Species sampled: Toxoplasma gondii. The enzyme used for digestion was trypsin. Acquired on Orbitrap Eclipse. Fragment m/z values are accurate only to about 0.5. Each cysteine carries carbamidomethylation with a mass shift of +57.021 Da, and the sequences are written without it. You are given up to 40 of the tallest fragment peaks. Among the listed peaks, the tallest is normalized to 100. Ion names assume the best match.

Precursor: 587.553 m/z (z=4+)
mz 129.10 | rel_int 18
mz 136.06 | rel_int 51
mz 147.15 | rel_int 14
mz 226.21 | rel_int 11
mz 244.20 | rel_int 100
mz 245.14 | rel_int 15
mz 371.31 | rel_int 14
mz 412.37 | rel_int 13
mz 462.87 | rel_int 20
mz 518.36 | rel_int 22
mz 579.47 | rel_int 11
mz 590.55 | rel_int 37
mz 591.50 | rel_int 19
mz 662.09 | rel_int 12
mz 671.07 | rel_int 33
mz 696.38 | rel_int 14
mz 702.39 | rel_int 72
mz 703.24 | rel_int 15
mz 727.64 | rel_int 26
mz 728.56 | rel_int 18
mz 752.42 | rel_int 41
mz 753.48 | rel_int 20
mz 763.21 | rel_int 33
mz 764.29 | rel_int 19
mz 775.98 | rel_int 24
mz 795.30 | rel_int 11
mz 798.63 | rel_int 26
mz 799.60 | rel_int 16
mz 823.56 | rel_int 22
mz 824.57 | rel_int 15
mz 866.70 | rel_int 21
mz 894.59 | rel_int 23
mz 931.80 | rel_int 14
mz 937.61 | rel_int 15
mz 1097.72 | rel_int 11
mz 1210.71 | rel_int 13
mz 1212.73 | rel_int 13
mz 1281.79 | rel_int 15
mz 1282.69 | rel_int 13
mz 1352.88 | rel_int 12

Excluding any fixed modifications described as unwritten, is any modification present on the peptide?
No, there is none to report.

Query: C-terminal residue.
K, lysine.

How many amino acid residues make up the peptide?
The peptide is 20 residues long.

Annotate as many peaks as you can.
  147.15 y1
  244.20 y2
  590.55 y10^2
  671.07 y11^2
  727.64 y12^2
  763.21 y13^2
  798.63 y14^2
  371.31 b3
  518.36 b4
  752.42 b6
  823.56 b7
  412.37 b7^2
  894.59 b8
  866.70 b15^2
  226.21 y2-18
  662.09 y11-18^2
  136.06 imm Y
  753.48 b6 iso1
  824.57 b7 iso1

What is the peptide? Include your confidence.
RVDFAYAALCPRPVDEKDPK (confidence 0.99)

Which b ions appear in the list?
b3, b4, b6, b7, b8 and b15.

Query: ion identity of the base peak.
m/z 244.20 corresponds to y2, i.e. the last 2 residues (PK), charge 1+.

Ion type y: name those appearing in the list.
y1, y2, y10, y11, y12, y13 and y14.

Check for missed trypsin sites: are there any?
Missed sites: 2, after R1 and K17.